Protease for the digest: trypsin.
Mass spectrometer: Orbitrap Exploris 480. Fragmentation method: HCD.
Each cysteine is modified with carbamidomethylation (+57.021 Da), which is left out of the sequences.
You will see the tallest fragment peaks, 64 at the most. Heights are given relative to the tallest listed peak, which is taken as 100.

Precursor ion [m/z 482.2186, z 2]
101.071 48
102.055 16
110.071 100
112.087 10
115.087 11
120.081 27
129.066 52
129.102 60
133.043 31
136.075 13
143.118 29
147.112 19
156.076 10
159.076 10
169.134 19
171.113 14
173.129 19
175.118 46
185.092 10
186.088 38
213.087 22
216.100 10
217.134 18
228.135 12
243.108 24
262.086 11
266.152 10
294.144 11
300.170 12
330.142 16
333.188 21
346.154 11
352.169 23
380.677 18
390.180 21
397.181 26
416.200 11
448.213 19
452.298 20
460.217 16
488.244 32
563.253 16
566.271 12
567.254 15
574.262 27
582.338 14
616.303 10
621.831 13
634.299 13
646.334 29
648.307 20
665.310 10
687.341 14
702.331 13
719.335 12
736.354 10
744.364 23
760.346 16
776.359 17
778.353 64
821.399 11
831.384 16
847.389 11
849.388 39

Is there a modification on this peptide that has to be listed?
No.

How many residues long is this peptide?
The peptide is 10 residues long.

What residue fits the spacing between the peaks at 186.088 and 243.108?
Gap of 57.020 observed, consistent with residue mass 57.021 for glycine (G).

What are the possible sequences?
- NAGDMAAASR	95%

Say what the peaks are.
175.118 → y1+
333.188 → y3+
778.353 → y8+
849.388 → y9+
186.088 → b2+
243.108 → b3+
352.169 → y7-H2O++
760.346 → y8-H2O+
380.677 → y8-H2O++
831.384 → y9-H2O+
416.200 → y9-H2O++
112.087 → imm. R-NH3
Likely also present: HWIEHGAQPTDR/3 at m/z 482.90, with y4+ 488.244, b4+ 566.271, y5+ 616.303, y6+ 687.341, y7+ 744.364